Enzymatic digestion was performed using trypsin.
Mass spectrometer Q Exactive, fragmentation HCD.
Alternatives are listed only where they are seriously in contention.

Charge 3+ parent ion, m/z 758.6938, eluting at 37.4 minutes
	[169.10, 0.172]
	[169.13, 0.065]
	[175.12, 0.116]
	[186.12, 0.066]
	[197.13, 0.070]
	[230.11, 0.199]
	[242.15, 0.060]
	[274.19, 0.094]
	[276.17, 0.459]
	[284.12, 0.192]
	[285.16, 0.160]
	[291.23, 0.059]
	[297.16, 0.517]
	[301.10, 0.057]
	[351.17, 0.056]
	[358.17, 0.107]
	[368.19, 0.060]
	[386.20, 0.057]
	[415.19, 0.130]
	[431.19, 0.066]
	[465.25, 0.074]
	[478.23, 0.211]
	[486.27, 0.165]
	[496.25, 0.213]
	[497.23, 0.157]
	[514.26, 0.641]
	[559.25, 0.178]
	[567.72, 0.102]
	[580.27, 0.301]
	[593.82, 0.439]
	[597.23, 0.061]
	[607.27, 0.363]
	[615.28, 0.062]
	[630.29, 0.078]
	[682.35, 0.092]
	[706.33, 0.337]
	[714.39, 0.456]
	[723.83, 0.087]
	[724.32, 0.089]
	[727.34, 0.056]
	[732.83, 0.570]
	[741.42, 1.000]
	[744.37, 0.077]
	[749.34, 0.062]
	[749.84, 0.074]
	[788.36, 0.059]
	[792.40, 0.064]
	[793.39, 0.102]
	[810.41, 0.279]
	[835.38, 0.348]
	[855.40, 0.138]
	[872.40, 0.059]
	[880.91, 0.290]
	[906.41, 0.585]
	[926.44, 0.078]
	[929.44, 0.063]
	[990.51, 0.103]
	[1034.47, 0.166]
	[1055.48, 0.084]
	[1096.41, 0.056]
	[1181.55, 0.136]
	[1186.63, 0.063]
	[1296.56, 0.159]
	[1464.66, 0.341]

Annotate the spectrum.
175.12: y1 +R; 276.17: y2 +T; 478.23: y4 +SD; 607.27: y5 +E; 706.33: y6 +V; 835.38: y7 +E; 906.41: y8 +A; 1034.47: y9 +Q; 1181.55: y10 +F; 1296.56: y11 +D; 1464.66: y13 +PA; 732.83: y13^2; 880.91: y16^2 +PAQ; 230.11: b2 +TQ; 358.17: b3 +Q; 415.19: b4 +G; 514.26: b5 +V; 682.35: b7 +PA; 810.41: b8 +Q; 723.83: y13-H2O^2; 724.32: y13-NH3^2; 872.40: y16-NH3^2; 496.25: b5-H2O; 497.23: b5-NH3; 792.40: b8-H2O; 793.39: b8-NH3; 169.10: int. PA; 169.13: int. VP-CO; 197.13: int. VP; 284.12: int. PAD; 285.16: int. QGV; 297.16: int. PAQ; 368.19: int. AQPA; 431.19: int. PADF; 465.25: int. PAQPA; 559.25: int. PADFQ; 580.27: int. PAQPAD; 630.29: int. PADFQA

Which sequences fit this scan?
#1 TQQGVPAQPADFQAEVESDTR (high, 99%)

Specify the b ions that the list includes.
b2, b3, b4, b5, b7 and b8.

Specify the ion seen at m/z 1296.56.
The ion observed at m/z 1296.56 is y11. It represents the last 11 residues (DFQAEVESDTR), charge 1+.

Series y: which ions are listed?
y1, y2, y4, y5, y6, y7, y8, y9, y10, y11, y13 and y16.

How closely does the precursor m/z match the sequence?
The calculated m/z equals 758.6926; accordingly, the error equals +1.6 ppm.